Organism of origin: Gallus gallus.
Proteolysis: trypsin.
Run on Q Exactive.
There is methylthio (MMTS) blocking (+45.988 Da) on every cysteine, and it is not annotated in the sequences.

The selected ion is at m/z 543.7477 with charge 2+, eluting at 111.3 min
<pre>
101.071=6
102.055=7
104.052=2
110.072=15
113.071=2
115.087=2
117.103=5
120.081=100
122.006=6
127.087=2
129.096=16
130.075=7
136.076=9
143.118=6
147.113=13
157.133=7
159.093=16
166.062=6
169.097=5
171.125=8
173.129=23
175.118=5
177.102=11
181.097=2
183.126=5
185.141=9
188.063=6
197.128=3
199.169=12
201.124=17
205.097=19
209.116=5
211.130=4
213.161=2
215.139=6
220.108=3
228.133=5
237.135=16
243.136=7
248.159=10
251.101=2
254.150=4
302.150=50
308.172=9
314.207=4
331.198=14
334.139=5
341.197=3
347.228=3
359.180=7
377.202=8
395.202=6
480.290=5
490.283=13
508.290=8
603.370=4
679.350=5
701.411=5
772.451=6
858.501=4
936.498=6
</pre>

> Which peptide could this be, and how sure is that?
VHASLCQPW (99%)

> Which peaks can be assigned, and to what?
101.071 imm Q, 110.072 imm H, 159.093 imm W, 205.097 y1, 237.135 b2, 302.150 y2, 308.172 b3, 395.202 b4, 480.290 a5, 490.283 b5-H2O, 508.290 b5

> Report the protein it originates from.
Alpha-2-macroglobulin-like protein 1 (A2ML4, A0A8V1A5K3), residues 257 to 265.

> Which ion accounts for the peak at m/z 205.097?
m/z 205.097 is identified as y1, representing the last residue (W), charge 1+.

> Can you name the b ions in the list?
b2, b3, b4 and b5.